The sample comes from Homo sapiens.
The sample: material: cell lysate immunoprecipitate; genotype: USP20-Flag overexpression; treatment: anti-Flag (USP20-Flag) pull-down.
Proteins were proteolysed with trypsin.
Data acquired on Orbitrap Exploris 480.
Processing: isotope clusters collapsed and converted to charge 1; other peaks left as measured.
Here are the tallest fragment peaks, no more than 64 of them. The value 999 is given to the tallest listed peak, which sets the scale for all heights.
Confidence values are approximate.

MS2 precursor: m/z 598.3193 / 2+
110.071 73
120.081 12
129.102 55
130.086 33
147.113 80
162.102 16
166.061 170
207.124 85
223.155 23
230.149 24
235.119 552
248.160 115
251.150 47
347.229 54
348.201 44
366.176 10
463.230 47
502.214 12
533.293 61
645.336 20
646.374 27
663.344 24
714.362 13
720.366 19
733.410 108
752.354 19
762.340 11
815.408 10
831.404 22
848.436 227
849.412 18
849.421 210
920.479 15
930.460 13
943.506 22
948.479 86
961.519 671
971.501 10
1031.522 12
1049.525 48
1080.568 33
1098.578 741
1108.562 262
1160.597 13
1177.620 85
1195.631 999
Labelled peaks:
- 147.113: y1
- 248.160: y2
- 347.229: y3
- 533.293: y5
- 646.374: y6
- 733.410: y7
- 848.436: y8
- 961.519: y9
- 1098.578: y10
- 235.119: b2
- 348.201: b3
- 463.230: b4
- 663.344: b6
- 720.366: b7
- 849.412: b8
- 948.479: b9
- 1049.525: b10
- 129.102: y1-H2O
- 130.086: y1-NH3
- 230.149: y2-H2O
- 943.506: y9-H2O
- 1080.568: y10-H2O
- 645.336: b6-H2O
- 831.404: b8-H2O
- 930.460: b9-H2O
- 1031.522: b10-H2O
- 207.124: a2
- 920.479: a9
- 1195.631: parent
- 223.155: HL-CO internal
- 251.150: HL internal
- 366.176: HLD internal
- 110.071: H immonium
Sequence: PHLDSIGEVTK, secure, 99%
Modifications: none
Elemental formula: C52H86N14O18
Precursor mass error: -0.3 ppm
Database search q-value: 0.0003
Protein: Ubiquitin carboxyl-terminal hydrolase 20 (USP20, Q9Y2K6)
Residues: 9-19
Specificity: one end was not made by the enzyme
Residues the ladder does not order: none